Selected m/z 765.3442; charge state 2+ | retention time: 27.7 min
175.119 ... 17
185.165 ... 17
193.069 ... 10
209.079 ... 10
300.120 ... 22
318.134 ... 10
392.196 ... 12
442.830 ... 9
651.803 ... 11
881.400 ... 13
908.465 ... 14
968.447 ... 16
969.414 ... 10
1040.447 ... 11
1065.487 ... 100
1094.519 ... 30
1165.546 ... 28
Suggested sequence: ESTFPSEDDVTFR
Match confidence: high, 90%
Runners-up: none close
Mods: none
Formula: C66H96N16O26
Mass error: +3.7 ppm
Explained intensity: 53%
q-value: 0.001
Observed mass: 1528.674 Da
Marked peaks: 175.119 y1; 300.120 b3-H2O; 318.134 b3; 881.400 y7; 968.447 y8; 1065.487 y9

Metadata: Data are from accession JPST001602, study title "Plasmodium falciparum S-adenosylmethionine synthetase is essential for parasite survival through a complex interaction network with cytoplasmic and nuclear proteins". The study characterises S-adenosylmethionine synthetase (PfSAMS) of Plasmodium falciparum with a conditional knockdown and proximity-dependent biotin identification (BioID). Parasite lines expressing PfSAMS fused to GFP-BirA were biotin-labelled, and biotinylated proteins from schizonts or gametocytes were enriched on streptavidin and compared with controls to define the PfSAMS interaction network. Sample conditions: organism: Plasmodium falciparum; strain: NF54; extract: streptavidin pull-down of biotinylated proteins; method: nanoLC-MS/MS Orbitrap Exploris 480 DDA positive mode. Digested with trypsin. The method of fragmentation was HCD.